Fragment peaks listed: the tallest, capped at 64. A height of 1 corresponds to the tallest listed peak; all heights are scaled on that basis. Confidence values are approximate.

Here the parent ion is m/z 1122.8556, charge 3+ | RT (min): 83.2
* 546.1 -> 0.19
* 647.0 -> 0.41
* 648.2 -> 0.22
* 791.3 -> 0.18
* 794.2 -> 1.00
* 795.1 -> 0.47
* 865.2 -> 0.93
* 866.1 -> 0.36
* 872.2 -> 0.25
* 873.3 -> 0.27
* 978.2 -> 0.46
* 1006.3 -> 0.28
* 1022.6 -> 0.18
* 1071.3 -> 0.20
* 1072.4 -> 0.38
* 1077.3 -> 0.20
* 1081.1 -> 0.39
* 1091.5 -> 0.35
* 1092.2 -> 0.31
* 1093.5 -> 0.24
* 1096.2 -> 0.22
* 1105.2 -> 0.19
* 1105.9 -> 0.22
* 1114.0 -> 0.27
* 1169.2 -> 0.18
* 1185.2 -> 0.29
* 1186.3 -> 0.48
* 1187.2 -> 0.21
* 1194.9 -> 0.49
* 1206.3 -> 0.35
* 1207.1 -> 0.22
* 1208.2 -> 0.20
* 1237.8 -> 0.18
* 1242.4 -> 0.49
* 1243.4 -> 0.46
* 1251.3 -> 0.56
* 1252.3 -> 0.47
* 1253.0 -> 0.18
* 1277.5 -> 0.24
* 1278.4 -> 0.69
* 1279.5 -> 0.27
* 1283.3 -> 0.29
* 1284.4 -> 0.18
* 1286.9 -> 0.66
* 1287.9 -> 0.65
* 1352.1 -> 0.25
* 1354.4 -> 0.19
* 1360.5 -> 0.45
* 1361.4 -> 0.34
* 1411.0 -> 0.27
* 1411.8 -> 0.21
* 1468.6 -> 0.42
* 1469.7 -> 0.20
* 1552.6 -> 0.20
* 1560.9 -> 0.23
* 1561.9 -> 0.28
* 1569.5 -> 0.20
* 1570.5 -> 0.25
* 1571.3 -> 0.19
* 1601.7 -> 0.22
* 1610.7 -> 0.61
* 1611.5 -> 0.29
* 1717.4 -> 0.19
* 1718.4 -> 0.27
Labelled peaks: [(546.1, "y5"), (647.0, "y6"), (794.2, "y7"), (865.2, "y8"), (978.2, "y9"), (1077.3, "y10"), (1206.3, "y11"), (1468.6, "y13"), (1091.5, "y19++"), (1185.2, "b11"), (1081.1, "b19++"), (1194.9, "b21++"), (1251.3, "b22++"), (1286.9, "b23++"), (1360.5, "b24++"), (1411.0, "b25++"), (1560.9, "b28++"), (1610.7, "b29++"), (1242.4, "b22-H2O++"), (1601.7, "b29-H2O++ or y29-NH3++"), (648.2, "y6 isotope"), (795.1, "y7 isotope"), (866.1, "y8 isotope"), (1207.1, "y11 isotope"), (1469.7, "y13 isotope")]
Match: M(+15.99)TLSHDNTGPDPSWDVEYVEVIAFTDNAVK, 0.85
Formula: C148H220N36O52S | Monoisotopic mass: 3365.5398 Da | Precursor mass error: +1.5 ppm | Share of listed intensity explained: 49% | Bond coverage: 11 of 29 | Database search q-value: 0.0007 | Precursor neutral mass: 3365.545 Da | Order not fixed by the main ion series: M1-D11, P12-E17, Y18-V19, D26-A28

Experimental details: Peptides were produced with trypsin as the protease. Ion dissociation was performed by CID. Fragment masses are of low resolution, good to about 0.5 m/z.